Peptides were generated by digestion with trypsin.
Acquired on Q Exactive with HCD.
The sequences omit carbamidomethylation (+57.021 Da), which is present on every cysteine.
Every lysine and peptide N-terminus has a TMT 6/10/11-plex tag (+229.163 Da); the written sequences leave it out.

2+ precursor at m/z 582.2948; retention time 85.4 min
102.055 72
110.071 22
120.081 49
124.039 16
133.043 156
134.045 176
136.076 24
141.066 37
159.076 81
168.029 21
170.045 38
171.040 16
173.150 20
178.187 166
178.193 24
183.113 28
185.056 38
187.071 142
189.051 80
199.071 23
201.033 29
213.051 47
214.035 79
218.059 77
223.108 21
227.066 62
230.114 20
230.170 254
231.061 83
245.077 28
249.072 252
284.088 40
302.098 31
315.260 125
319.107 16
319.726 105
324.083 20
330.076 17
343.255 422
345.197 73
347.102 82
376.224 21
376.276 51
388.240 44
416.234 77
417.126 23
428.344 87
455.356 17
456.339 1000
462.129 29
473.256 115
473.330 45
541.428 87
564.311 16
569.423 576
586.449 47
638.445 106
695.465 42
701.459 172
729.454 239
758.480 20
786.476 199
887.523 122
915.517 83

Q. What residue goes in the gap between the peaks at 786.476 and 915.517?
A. Gap: 129.041 | Match: glutamate (E) | Residue mass: 129.043

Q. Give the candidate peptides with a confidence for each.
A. LLLCGEDD
How sure: 99%

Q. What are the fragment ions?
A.
immonium E	102.055
immonium C(cam)	133.043
y1	134.045
internal GE-CO	159.076
internal GE	187.071
internal CG	218.059
internal ED-H2O	227.066
intact tag	230.170
y2-H2O	231.061
internal ED	245.077
y2	249.072
internal GED-H2O	284.088
internal GED	302.098
a1	315.260
b1	343.255
internal CGE	347.102
y4-H2O	417.126
a2	428.344
b2	456.339
internal CGED	462.129
a3	541.428
b3	569.423
a4	701.459
b4	729.454
a5	758.480
b5	786.476
a6	887.523
b6	915.517

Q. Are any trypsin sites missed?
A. No missed sites.

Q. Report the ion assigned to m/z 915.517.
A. The ion observed at m/z 915.517 is b6. It represents the first 6 residues (LLLCGE), charge 1+.

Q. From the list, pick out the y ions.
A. y1 and y2.

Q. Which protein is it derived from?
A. Annexin A5 (ANXA5, P08758), residues 313 to 320.